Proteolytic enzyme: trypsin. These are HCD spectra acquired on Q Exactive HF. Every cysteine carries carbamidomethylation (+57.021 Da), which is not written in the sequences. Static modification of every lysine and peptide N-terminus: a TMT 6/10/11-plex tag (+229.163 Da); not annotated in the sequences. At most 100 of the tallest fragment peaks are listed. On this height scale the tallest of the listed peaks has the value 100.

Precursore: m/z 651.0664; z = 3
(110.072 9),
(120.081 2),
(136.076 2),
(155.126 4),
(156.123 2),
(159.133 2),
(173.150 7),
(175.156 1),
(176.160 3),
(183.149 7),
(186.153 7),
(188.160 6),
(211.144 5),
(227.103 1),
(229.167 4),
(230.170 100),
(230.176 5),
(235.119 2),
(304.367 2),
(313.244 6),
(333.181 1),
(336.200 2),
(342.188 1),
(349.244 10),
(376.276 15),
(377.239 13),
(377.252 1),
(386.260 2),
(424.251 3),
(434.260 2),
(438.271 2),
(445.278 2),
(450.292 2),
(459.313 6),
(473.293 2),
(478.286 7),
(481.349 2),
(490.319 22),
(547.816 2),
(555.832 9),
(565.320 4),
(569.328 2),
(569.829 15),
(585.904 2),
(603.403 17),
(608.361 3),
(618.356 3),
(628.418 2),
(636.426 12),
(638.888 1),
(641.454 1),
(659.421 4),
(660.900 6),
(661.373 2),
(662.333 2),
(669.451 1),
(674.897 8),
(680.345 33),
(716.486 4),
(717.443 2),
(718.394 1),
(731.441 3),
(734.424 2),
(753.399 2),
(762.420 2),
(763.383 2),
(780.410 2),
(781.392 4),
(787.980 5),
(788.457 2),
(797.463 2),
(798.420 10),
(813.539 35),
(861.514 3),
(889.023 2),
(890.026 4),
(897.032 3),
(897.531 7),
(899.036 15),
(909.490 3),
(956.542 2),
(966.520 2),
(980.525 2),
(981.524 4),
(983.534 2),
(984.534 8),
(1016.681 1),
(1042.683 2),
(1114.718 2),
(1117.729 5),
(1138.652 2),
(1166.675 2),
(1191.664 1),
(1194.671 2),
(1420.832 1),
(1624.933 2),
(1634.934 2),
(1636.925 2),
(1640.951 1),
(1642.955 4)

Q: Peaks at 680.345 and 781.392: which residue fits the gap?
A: The distance between the peaks is 101.047, which fits the residue mass of threonine (T), 101.048.

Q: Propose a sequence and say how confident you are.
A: FTSDTKPIINK
Estimated probability: 0.99

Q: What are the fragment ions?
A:
- 120.081: imm(F)
- 230.170: intact tag
- 349.244: a1
- 376.276: y1
- 377.239: b1
- 438.271: internal-PIIN
- 450.292: a2
- 473.293: y2-NH3
- 478.286: b2
- 490.319: y2
- 565.320: b3
- 569.829: b6(2+)
- 585.904: y6(2+)
- 603.403: y3
- 618.356: b7(2+)
- 636.426: y7(2+)
- 661.373: internal-SDTK
- 662.333: b4-H2O
- 669.451: internal-TKPI
- 674.897: b8(2+)
- 680.345: b4
- 716.486: y4
- 731.441: b9(2+)
- 753.399: a5
- 763.383: b5-H2O
- 781.392: b5
- 787.980: y10(2+)
- 788.457: b10(2+)
- 813.539: y5
- 1138.652: b6

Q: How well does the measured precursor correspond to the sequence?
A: The computed m/z is 651.0659; the error is therefore +0.8 ppm.

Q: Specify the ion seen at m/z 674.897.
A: That peak, m/z 674.897, is b8(2+): the first 8 residues (FTSDTKPI), charge 2+.

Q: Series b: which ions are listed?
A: b1, b2, b3, b4, b5, b6, b7, b8, b9 and b10.